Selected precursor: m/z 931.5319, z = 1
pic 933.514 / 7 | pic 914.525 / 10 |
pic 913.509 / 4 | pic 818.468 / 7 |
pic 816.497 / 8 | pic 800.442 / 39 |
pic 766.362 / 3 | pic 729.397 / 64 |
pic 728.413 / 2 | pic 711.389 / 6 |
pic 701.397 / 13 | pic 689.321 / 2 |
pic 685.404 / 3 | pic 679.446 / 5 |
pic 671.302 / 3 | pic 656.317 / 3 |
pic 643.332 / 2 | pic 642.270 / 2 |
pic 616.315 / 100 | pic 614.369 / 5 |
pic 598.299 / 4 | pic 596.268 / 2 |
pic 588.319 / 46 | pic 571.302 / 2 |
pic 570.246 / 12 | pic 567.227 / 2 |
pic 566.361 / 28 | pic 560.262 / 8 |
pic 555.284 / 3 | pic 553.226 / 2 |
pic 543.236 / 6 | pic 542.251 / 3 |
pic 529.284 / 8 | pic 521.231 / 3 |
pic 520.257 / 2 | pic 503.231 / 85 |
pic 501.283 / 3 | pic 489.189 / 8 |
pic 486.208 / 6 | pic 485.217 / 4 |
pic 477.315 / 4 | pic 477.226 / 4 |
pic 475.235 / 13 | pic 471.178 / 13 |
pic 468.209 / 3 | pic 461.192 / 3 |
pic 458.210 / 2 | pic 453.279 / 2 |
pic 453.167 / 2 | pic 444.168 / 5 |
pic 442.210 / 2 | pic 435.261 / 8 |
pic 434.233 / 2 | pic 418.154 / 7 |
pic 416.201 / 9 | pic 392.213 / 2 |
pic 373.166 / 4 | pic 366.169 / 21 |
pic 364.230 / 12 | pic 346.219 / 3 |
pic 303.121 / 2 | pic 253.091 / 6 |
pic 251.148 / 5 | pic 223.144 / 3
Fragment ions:
  251.148 internal HI
  253.091 b2
  364.230 internal IHI
  435.261 internal HIIA
  475.235 a4
  477.315 internal IHII
  485.217 b4-H2O
  501.283 internal HIHI
  503.231 b4
  566.361 y5
  588.319 a5
  598.299 b5-H2O
  616.315 b5
  679.446 y6
  701.397 a6
  711.389 b6-H2O
  729.397 b6
  800.442 b7
  816.497 y7
  913.509 p-H2O
Proposed sequence: DHIHIIAL, confident, 99%
Monoisotopic mass: 930.5287 Da | Precursor mass error: -4.4 ppm | Explained intensity: 69% | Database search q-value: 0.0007 | Protein match: Ubiquitin thioesterase OTUB1 (OTUB1, Q96FW1) | Organism: Homo sapiens | Observed mass: 930.525 Da

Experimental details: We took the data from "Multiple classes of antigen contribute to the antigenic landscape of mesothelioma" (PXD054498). Sample organism: Homo sapiens. Pleural effusion cells lysed; HLA class I complexes immunoprecipitated with W6/32 on Protein A resin, eluted with 10% acetic acid, filtered through a 5 kDa cutoff; Evosep One Whisper 20 SPD, timsTOF Pro 2 DDA with iRT peptides. Sample conditions: material: pleural effusion cells; clinical group: epithelioid malignant pleural mesothelioma; extract: HLA class I peptides (W6/32 immunoprecipitation). Undigested sample; no protease applied. Run on Bruker Daltonics timsTOF series.